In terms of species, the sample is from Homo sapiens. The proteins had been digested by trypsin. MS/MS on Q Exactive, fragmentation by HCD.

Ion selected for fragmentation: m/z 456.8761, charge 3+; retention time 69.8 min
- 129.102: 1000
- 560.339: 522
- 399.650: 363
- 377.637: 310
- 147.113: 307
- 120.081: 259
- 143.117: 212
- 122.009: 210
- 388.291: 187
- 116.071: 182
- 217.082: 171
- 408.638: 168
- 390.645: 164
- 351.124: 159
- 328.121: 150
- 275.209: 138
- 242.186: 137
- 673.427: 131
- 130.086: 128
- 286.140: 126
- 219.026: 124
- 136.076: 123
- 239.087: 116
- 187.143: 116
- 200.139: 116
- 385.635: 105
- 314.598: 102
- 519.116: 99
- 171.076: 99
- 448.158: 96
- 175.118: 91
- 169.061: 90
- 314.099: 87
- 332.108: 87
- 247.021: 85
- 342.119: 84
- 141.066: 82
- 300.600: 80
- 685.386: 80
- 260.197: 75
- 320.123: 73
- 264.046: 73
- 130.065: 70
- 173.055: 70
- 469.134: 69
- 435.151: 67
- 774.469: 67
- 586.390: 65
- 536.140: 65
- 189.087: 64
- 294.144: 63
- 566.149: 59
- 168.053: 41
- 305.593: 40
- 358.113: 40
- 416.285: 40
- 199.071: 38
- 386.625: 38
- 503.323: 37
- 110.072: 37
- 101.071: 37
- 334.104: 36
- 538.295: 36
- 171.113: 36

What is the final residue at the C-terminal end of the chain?
Residue: lysine (K).

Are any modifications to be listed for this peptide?
Yes, it bears methylthio (MMTS) blocking on C1.

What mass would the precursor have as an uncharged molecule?
1367.606 Da; that is (m/z − 1.00728) times 3.

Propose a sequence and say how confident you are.
C[Methylthio]NTDDTIGDLKK
Estimated confidence: firm, 99%
Lower-ranked matches: none in contention

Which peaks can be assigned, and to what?
mz,ion
122.009,a1
129.102,y1-18
130.086,y1-17
147.113,y1
247.021,b2-17
264.046,b2
275.209,y2
286.140,int. IGD
314.099,int. TDD-18
332.108,int. TDD
388.291,y3
503.323,y4
560.339,y5
673.427,y6
774.469,y7

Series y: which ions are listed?
y1, y2, y3, y4, y5, y6 and y7.

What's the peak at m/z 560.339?
Peak m/z 560.339 -> y5: the last 5 residues (GDLKK), charge 1+.